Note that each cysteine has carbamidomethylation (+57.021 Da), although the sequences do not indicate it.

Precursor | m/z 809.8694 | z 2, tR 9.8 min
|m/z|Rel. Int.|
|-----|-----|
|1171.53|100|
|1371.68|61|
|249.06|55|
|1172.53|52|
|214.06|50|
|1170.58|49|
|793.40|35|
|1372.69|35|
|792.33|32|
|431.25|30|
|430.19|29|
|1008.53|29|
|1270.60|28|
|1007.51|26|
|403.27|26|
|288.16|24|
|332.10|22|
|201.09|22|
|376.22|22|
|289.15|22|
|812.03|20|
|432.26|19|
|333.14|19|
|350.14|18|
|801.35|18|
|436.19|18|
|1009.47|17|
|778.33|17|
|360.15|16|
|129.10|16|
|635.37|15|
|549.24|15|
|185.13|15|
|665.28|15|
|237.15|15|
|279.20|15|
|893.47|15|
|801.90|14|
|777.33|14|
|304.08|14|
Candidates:
  TM[Oxidation]TVYDDANSTASVK | 90%
Mods: oxidation on M2
Molecular formula: C66H107N17O28S
Monoisotopic mass: 1617.7192 Da
Mass error: +3.1 ppm
Backbone bonds with an ion: 5 of 14
Protein match: Nucleic acid binding OB-fold tRNA/helicase-type (Nmar_0089, A9A128)
Position in protein: 103-117
Ions assigned:
mz,ion
249.06,b(2)
1170.58,y(11)
431.25,b(4)-18
1007.51,y(10)
332.10,b(3)-18
350.14,b(3)
129.10,y(1)-18
635.37,y(12)^2
777.33,y(8)

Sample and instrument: Derived from Nitrosopumilus maritimus SCM1. Sample conditions: strain: SCM1; material: whole cells; medium: trace metal clean medium with 1 mM ammonia. The proteins were cleaved with trypsin. Tandem mass spectra were obtained on Orbitrap Fusion. MS2 resolution: low (0.5 m/z tolerance).